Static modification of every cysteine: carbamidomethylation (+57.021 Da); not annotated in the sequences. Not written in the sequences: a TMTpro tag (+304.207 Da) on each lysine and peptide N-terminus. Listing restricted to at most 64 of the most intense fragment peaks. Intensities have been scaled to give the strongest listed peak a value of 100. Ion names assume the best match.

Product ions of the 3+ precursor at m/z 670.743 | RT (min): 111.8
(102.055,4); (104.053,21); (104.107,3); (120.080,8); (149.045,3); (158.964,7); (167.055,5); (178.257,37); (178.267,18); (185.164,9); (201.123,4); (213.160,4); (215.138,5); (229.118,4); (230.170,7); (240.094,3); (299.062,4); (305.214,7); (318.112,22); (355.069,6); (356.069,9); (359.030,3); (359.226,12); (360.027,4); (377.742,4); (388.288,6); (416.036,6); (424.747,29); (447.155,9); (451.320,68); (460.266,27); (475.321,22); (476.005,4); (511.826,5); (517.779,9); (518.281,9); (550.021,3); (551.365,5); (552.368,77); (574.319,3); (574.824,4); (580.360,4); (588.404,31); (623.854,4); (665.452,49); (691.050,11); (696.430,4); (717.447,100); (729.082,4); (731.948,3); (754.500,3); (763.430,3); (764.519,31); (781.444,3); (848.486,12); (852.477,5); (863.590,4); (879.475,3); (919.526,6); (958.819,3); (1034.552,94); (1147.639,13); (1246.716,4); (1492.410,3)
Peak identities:
451.32,y1+
552.37,y2+
665.45,y3+
764.52,y4+
863.59,y5+
475.32,b2+
588.40,b3+
717.45,b4+
848.49,b5+
919.53,b6+
1034.55,b7+
1147.64,b8+
185.16,internal LV-CO
201.12,internal DL-CO
213.16,internal LV
215.14,internal IT
229.12,internal DL
318.11,internal MAD
447.16,internal EMAD
102.06,immonium E
104.05,immonium M
305.21,tag ion
Proposed peptide: GIIEMADLVVITK
Estimated probability: 0.99
Alternatives: -
Elemental formula: C79[13C]14H162N16[15N]4O25S; Monoisotopic mass: 2009.2092 Da; Bonds covered: 11 of 12; Source protein: Methylmalonic aciduria type A homolog, mitochondrial (Mmaa, Q8C7H1); Protein positions: 275-287

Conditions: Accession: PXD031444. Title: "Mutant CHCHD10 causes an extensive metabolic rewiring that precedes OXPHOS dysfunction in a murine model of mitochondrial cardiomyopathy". The sample is from Mus musculus. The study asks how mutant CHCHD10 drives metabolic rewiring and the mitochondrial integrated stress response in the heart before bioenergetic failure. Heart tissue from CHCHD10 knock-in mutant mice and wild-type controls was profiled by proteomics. Digestion of the proteins employed trypsin. MS instrument: Orbitrap Fusion Lumos | fragmentation: HCD.